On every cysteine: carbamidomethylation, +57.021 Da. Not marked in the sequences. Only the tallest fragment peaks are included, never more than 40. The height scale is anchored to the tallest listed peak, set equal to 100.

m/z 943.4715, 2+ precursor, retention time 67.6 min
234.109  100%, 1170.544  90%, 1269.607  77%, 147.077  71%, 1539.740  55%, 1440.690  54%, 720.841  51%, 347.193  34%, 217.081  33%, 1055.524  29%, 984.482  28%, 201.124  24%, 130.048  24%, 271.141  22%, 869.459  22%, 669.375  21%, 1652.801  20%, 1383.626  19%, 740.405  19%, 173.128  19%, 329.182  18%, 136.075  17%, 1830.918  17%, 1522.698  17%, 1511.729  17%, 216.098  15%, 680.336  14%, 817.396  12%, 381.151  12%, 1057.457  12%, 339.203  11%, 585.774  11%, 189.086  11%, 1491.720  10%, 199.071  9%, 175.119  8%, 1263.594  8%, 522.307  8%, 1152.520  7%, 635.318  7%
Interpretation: LASLHFAEDADVNGVLSQ (99%)
PTMs: none
Formula: C82H128N22O29
Monoisotopic mass: 1884.9218 Da
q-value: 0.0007
From protein: ATP citrate synthase (acl2, A0A8S8ZNP2)
Species: Sordaria macrospora
Peptide ends: one end was not made by the enzyme
Interpreted peaks: 130.048 is y1-NH3, 147.077 is y1, 173.128 is internal SL-CO, 201.124 is internal SL, 216.098 is y2-H2O, 217.081 is y2-NH3, 234.109 is y2, 271.141 is internal VNG, 329.182 is y3-H2O, 347.193 is y3, 522.307 is b5, 585.774 is b11 2+, 635.318 is b12 2+, 669.375 is b6, 720.841 is b14 2+, 740.405 is b7, 869.459 is b8, 984.482 is b9, 1055.524 is b10, 1152.520 is b11-H2O, 1170.544 is b11, 1269.607 is b12, 1440.690 is b14, 1522.698 is b15-NH3, 1539.740 is b15, 1652.801 is b16

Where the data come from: The analysed material came from Sordaria macrospora. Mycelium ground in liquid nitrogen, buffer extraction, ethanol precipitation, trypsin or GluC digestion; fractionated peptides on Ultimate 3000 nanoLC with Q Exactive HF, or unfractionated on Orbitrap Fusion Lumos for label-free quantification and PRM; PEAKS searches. Peptides were generated by digestion with trypsin.